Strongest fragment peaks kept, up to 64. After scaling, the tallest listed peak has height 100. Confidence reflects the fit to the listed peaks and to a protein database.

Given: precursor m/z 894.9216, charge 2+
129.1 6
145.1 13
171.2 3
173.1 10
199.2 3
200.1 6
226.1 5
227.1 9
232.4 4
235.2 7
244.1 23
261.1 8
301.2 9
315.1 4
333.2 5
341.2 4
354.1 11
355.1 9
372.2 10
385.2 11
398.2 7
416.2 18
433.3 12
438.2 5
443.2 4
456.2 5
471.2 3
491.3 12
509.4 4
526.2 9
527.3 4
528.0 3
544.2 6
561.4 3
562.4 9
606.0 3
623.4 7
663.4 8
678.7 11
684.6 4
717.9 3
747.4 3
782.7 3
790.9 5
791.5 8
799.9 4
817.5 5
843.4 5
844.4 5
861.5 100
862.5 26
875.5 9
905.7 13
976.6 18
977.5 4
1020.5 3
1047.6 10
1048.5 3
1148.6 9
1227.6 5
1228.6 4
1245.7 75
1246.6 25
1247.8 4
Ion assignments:
m/z 333.2: y3 +TGR
m/z 491.3: y5 +GT
m/z 562.4: y6 +A
m/z 663.4: y7 +T
m/z 861.5: y9 +PT
m/z 976.6: y10 +D
m/z 1047.6: y11 +A
m/z 1148.6: y12 +T
m/z 1245.7: y13 +P
m/z 173.1: b2 +TA
m/z 301.2: b3 +Q
m/z 416.2: b4 +D
m/z 544.2: b5 +Q
m/z 315.1: y3-H2O
m/z 747.4: y8-NH3
m/z 843.4: y9-H2O
m/z 398.2: b4-H2O
m/z 526.2: b5-H2O
m/z 145.1: a2
m/z 862.5: y9 isotope
m/z 977.5: y10 isotope
m/z 1048.5: y11 isotope
m/z 1246.6: y13 isotope
First choice: TAQDQPTADPTTAGTTGR (99%)
Modified residues: none
Elemental formula: C71H117N23O31
Theoretical neutral mass: 1787.8286 Da
Error: +0.0 ppm
Bond coverage: 12 of 17
Organism: Mycolicibacterium smegmatis
Precursor neutral mass: 1787.829 Da
Order not fixed by the main ion series: T1-A2, P10-T11, G14-T15, T16-R18

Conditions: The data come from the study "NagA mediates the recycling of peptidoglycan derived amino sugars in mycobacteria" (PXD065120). Sample organism: Mycolicibacterium smegmatis. Recorded for this sample: material: whole cells; medium: Middlebrook 7H9; time: mid-exponential phase (OD600 0.8); genotype: wild type. The protease used was trypsin. These spectra were measured on Orbitrap Fusion. Fragment masses are of low resolution, good to about 0.5 m/z.